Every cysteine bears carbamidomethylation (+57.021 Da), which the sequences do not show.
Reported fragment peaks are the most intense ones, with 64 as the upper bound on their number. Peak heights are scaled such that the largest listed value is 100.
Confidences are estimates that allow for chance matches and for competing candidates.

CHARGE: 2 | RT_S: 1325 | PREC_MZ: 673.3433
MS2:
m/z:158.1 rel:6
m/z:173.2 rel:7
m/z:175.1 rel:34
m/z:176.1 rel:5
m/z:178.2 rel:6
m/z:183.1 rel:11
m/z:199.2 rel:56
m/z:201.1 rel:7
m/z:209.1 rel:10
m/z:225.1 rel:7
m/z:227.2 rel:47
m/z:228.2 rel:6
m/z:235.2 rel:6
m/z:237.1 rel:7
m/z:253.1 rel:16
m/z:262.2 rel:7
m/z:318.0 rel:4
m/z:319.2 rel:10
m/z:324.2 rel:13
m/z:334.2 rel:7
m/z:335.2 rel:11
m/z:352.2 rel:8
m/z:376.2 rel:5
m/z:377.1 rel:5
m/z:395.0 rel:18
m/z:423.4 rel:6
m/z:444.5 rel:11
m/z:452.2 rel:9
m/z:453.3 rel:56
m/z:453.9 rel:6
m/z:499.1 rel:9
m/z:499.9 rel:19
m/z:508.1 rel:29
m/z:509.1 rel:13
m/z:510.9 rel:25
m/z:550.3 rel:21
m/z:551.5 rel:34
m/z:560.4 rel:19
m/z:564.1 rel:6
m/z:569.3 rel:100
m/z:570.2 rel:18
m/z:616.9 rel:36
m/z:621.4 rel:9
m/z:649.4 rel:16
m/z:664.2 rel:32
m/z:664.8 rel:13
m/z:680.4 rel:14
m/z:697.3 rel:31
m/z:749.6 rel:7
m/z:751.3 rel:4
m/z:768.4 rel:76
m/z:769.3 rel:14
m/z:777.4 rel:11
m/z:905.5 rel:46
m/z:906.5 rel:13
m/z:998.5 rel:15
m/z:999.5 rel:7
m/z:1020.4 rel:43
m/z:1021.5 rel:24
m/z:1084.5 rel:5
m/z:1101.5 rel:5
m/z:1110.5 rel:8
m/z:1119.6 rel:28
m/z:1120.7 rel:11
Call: LLVDHAQPHCR
Match probability: 0.99
Alternative assignments: none
Mods: only the fixed ones
Error: -0.0 ppm
Bonds covered: 9 of 10
Source protein: FeS assembly protein SufD (MSMEI_3044, I7FLB0)
Residues: 255-265
Taxon: Mycolicibacterium smegmatis
Neutral mass: 1344.672 Da
Fragment ions: 569.3: y4, 768.4: y6, 453.3: y7²⁺, 199.2: a2, 227.2: b2, 905.5: y7, 1020.4: y8, 616.9: y10²⁺, 175.1: y1, 664.2: precursor-H2O²⁺, 697.3: y5, 1119.6: y9, 510.9: y8²⁺, 1021.5: y8 M+1, 560.4: b5-H2O or y9²⁺, 570.2: y4 M+1, 649.4: b6, 680.4: y5-NH3, 769.3: y6 M+1, 906.5: y7 M+1, 335.2: y2, 777.4: b7, 1120.7: y9 M+1, 209.1: b2-H2O, 621.4: a6, 749.6: a7, 423.4: b4-H2O, 158.1: y1-NH3, 1101.5: y9-H2O

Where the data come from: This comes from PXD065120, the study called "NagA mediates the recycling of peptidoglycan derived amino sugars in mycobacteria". The biological material was derived from Mycolicibacterium smegmatis. Recorded for this sample: material: whole cells; medium: Middlebrook 7H9; time: mid-exponential phase (OD600 0.8); genotype: nagA deletion mutant. The digesting enzyme was trypsin. Spectrometer: Orbitrap Fusion. Low-resolution MS/MS; allow 0.5 m/z on fragment masses.